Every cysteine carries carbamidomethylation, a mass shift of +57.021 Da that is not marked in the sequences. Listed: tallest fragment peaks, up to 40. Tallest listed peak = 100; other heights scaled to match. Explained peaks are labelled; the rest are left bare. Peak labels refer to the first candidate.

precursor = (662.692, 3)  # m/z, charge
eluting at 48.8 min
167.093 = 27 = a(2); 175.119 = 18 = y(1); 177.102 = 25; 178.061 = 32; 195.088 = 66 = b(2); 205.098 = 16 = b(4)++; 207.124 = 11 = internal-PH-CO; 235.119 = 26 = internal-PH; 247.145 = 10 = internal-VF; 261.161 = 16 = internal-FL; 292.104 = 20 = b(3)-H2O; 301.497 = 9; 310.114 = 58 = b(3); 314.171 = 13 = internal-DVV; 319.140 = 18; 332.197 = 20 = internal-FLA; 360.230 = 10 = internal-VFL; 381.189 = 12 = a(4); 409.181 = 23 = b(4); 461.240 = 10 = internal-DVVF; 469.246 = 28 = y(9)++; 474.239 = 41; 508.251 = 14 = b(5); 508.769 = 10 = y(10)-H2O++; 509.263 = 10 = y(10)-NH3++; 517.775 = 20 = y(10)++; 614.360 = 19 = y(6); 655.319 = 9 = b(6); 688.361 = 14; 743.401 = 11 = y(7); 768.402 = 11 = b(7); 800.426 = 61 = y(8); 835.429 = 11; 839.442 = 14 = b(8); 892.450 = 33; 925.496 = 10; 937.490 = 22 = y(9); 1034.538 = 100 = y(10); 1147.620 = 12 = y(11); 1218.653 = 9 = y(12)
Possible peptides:
1. GHDVVFLALPHGESAPLAR (99%)
Explained intensity: 79%
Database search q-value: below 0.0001
Likely interfering peptide: GFNLGFAAQGDVK [z=2] - 319.140 (b(3)), 688.361 (y(7)), 835.429 (y(8)), 892.450 (y(9))

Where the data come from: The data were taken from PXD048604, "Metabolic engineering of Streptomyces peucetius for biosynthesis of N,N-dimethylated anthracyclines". Species sampled: Streptomyces peucetius subsp. caesius. The industrial Streptomyces peucetius strain G001 was engineered with aclarubicin and rhodomycin pathway genes and a dnrS deletion to produce N,N-dimethylated anthracyclines. Label-free quantitative proteomics of the engineered strain MAG304, grown in E1 medium and harvested after 2, 3 or 4 days, was used to check whether the P450 DoxA is abundant enough. Proteins were digested with trypsin. Note that the data were acquired on Q Exactive HF with HCD fragmentation.